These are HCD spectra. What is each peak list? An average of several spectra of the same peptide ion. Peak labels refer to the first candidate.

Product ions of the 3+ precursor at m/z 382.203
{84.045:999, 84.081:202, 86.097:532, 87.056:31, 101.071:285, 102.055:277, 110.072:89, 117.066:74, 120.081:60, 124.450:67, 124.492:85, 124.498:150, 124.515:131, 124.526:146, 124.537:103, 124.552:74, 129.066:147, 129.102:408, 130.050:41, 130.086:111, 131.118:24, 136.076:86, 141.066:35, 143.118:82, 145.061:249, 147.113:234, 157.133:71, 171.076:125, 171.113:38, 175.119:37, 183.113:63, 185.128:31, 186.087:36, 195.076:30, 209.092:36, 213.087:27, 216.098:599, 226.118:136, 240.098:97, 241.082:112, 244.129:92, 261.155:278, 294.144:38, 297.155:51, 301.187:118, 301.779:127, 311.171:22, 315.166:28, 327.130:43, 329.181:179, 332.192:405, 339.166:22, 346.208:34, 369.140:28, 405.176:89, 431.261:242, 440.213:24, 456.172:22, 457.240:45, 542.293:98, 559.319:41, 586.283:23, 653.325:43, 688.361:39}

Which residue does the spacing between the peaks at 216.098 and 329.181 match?
Observed 113.083, residue mass 113.084, matched to leucine or isoleucine (L/I).

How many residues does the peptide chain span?
It has 11 residues.

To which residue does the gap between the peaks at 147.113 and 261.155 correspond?
The distance between the peaks is 114.042, which fits the residue mass of asparagine (N), 114.043.

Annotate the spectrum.
147.113 (y1), 261.155 (y2), 332.192 (y3), 431.261 (y4), 559.319 (y5), 688.361 (y6), 145.061 (b2), 216.098 (b3), 329.181 (b4), 457.240 (b5), 586.283 (b6), 129.102 (y1-H2O), 130.086 (y1-NH3), 244.129 (y2-NH3), 315.166 (y3-NH3), 542.293 (y5-NH3), 311.171 (b4-H2O), 440.213 (b5-NH3), 117.066 (a2), 301.187 (a4), 129.066 (int. GA), 143.118 (int. VA-CO), 157.133 (int. AL-CO), 171.113 (int. VA), 185.128 (int. AL), 186.087 (int. AN), 84.045 (Imm-E-H2O), 84.081 (Imm-K-NH3), 86.097 (Imm-L/I), 87.056 (Imm-N), 101.071 (Imm-Q), 102.055 (Imm-E)

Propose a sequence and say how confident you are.
SGALQEQVANK (99%)

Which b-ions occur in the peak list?
b2, b3, b4, b5 and b6.

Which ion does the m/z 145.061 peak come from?
At m/z 145.061: b2, corresponding to the first 2 residues (SG), charge 1+.